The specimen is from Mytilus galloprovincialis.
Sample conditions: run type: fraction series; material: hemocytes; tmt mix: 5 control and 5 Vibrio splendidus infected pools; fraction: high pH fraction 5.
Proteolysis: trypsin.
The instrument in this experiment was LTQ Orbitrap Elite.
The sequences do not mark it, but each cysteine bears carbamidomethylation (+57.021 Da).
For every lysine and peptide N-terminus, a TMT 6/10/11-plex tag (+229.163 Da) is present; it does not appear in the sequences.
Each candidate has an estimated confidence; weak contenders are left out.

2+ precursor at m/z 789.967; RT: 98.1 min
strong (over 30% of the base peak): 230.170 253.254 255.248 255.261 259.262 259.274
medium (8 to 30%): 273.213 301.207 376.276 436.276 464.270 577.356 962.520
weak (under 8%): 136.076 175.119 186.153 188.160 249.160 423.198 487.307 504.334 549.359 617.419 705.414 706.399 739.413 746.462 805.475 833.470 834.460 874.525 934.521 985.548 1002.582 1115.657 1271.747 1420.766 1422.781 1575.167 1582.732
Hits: {"AYIEQQIQK": "99%"}
Calculated monoisotopic mass: 1577.9183 Da
Bonds covered: 8 of 8
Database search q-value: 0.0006
Observed mass: 1577.919 Da
Stretches of unproven order: none
Assignments: 136.076 Y immonium, 230.170 intact tag, 273.213 a1+, 301.207 b1+, 376.276 y1+, 436.276 a2+, 464.270 b2+, 487.307 y2-NH3+, 504.334 y2+, 549.359 a3+, 577.356 b3+, 617.419 y3+, 706.399 b4+, 834.460 b5+, 934.521 a6+, 962.520 b6+, 985.548 y6-NH3+, 1002.582 y6+, 1115.657 y7+